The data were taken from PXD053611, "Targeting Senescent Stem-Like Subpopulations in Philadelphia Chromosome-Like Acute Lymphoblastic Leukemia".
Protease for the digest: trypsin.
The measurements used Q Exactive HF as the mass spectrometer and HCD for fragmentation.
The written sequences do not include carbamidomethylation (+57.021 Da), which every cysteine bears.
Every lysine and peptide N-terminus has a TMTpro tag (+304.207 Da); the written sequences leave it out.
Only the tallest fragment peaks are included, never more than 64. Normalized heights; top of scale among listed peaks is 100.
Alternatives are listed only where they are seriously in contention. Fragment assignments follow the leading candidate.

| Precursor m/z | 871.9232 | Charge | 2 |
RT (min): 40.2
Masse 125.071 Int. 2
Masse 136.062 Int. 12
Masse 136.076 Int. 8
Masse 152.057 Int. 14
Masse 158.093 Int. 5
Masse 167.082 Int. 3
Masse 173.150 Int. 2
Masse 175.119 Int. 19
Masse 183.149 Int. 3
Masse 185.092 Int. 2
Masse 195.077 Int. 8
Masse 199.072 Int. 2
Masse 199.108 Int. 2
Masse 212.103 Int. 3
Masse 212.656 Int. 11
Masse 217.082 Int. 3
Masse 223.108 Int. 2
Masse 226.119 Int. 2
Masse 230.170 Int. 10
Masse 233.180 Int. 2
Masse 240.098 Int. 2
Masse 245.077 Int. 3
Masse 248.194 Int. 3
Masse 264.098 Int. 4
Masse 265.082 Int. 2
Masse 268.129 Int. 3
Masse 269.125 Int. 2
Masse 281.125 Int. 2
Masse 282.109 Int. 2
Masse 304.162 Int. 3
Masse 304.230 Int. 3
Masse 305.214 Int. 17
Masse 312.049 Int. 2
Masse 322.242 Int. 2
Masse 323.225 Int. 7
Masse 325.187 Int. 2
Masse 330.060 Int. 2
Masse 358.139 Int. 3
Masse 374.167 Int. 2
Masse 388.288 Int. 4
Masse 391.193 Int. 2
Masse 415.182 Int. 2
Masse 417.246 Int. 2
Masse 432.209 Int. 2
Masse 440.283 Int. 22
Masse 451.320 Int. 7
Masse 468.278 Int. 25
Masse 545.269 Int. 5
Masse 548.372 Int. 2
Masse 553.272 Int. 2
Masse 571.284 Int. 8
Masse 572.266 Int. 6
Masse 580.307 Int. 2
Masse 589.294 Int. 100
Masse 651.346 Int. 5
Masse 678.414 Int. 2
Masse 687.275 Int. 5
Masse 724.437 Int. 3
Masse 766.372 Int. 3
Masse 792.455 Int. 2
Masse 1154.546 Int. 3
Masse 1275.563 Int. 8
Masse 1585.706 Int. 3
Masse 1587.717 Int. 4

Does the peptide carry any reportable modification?
No reportable modification.

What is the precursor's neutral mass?
Subtract 1.00728 from the m/z and multiply the result by 2: 1741.832 Da.

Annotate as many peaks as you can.
175.119	y1 +R
304.162	y2 +E
391.193	y3 +S
589.294	y5 +PT
1275.563	y11
468.278	b1 +Y
678.414	b3 +PL
792.455	b4 +N
1154.546	b7 +CSD
158.093	y1-NH3
374.167	y3-NH3
571.284	y5-H2O
572.266	y5-NH3
440.283	a1
199.072	int(SE-H2O)
199.108	int(PT)
217.082	int(SE)
325.187	int(PLN)
415.182	int(PTSE)
687.275	int(PLNCSD)
136.076	immonium Y
305.214	cleaved tag

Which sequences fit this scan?
YPLNCSDPTSER
Match probability: 99%
Also possible: none in contention

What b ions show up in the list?
b1, b3, b4 and b7.

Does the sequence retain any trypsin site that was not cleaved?
No missed sites.